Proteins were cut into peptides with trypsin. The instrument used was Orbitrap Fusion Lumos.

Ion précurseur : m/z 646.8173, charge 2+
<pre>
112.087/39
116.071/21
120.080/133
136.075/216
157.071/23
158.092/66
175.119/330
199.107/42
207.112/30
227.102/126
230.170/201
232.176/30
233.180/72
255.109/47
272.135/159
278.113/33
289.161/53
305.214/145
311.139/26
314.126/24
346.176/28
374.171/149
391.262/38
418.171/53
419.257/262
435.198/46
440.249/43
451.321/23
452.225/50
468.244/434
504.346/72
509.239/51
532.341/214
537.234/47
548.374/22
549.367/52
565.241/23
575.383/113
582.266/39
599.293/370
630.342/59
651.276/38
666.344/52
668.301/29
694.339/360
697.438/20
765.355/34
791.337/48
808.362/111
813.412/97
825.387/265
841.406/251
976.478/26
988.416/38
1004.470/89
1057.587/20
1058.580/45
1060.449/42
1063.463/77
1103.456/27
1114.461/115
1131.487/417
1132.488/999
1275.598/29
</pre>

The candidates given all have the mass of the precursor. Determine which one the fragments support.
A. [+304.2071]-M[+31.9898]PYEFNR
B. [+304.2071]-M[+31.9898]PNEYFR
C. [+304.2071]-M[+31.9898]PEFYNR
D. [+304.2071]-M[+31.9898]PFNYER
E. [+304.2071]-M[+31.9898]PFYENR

Choice C ([+304.2071]-M[+31.9898]PEFYNR).

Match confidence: 90%
Annotation: 468.244 = b1+, 599.293 = y4+, 694.339 = b3+, 175.119 = y1+, 825.387 = y6+, 841.406 = b4+, 136.075 = Y immonium, 272.135 = y2-NH3+, 374.171 = PEF internal, 305.214 = whole tag, 120.080 = F immonium, 227.102 = PE internal, 808.362 = y6-NH3+, 813.412 = a4+, 1004.470 = b5+, 158.092 = y1-NH3+, 289.161 = y2+, 666.344 = a3+, 452.225 = y3+, 537.234 = PEFY internal, 435.198 = y3-NH3+, 440.249 = a1+, 199.107 = PE-CO internal, 582.266 = y4-NH3+, 112.087 = R-NH3 immonium, 651.276 = PEFYN internal, 278.113 = YN internal, 311.139 = FY internal, 976.478 = a5+